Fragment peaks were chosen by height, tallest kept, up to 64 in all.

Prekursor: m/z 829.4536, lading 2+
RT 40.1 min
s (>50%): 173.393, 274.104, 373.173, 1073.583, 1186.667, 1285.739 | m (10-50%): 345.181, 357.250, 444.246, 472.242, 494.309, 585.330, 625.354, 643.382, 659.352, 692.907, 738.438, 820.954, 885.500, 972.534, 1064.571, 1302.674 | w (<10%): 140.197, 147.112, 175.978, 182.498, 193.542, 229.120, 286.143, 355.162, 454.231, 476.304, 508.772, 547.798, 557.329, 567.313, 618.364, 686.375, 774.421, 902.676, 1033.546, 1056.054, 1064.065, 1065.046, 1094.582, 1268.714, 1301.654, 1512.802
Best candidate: SGEVVLTSFLMHPLK 99%
PTMs: none
Formula: C76H124N18O21S
Theoretical neutral mass: 1656.8909 Da
Error: +1.0 ppm
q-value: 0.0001
Protein: Regulator of SigK (FEAC_06470, A0A0D8FW66)
Position in protein: 174-188
Measured neutral mass: 1656.893 Da
Residues the ladder does not order: S1-E3, P13-L14
Peaks accounted for:
ion	m/z
y1	147.112
y3	357.250
y4	494.309
y5	625.354
y6	738.438
y7	885.500
y8	972.534
y9	1073.583
y10	1186.667
y11	1285.739
y12 2+	692.907
b3	274.104
b4	373.173
b5	472.242
b6	585.330
b7	686.375
b12	1301.654
y11-NH3	1268.714
b4-H2O	355.162
b5-H2O	454.231
b6-H2O	567.313
a5	444.246
a6	557.329
internal EV	229.120
internal GEV	286.143

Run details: Sample: Ferrimicrobium acidiphilum DSM 19497. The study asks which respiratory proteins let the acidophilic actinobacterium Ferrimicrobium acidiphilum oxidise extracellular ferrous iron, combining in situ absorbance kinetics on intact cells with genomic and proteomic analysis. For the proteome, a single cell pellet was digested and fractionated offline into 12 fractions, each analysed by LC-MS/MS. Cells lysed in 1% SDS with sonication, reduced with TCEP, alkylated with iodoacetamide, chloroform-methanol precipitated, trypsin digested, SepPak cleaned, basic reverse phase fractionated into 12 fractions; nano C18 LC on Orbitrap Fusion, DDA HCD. Recorded for this sample: run type: fraction series; strain: DSM 19497; material: cells; fraction: basic reverse phase fraction 05. Enzyme used for proteolysis: trypsin. The measurements used Orbitrap Fusion as the mass spectrometer and HCD for fragmentation.